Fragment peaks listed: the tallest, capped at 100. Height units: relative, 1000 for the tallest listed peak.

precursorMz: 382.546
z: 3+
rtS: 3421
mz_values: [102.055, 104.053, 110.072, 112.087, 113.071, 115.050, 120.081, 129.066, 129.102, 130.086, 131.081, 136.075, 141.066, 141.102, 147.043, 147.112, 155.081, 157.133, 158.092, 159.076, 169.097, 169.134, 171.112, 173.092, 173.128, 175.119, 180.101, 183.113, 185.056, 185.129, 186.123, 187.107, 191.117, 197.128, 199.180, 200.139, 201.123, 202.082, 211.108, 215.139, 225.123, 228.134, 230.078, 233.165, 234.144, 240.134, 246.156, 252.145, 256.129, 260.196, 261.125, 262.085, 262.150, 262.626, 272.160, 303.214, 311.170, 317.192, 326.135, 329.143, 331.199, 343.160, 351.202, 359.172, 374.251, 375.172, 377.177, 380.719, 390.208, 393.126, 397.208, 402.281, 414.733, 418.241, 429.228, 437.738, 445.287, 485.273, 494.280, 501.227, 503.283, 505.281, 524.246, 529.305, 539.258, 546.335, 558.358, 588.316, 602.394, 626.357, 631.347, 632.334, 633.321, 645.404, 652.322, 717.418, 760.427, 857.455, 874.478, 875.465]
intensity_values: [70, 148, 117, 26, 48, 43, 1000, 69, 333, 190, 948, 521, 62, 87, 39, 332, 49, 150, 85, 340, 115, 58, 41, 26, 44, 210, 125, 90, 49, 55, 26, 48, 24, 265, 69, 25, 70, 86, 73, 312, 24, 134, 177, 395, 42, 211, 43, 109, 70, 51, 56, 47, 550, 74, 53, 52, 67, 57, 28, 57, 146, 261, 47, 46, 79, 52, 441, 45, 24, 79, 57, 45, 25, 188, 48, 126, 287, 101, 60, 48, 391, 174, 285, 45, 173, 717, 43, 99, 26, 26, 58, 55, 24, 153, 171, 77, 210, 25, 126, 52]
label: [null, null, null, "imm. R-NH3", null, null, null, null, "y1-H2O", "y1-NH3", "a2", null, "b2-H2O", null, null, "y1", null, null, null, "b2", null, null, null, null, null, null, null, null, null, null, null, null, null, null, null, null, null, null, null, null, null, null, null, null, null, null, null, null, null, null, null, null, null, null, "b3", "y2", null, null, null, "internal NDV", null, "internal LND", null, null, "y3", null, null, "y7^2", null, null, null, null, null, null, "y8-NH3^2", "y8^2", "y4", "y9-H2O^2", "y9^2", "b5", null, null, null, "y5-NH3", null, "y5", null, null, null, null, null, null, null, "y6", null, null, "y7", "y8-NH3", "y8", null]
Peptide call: SALNDVTAARK - 99%
Chemical formula: C47H84N16O17
Calculated monoisotopic mass: 1144.6200 Da
Share of listed intensity explained: 34%
Backbone bonds with an ion: 9 of 10
Protein: Tetratricopeptide repeat protein 4 (TTC4, O95801)
Residues: 135-145
Observed mass: 1144.616 Da
Order not shown by the fragments: S1-A2

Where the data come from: Organism(s): Homo sapiens. Experimental condition: material: cell line; strain: TYKNUCP. Enzymatic digestion was performed using trypsin. Method used for fragmentation: HCD.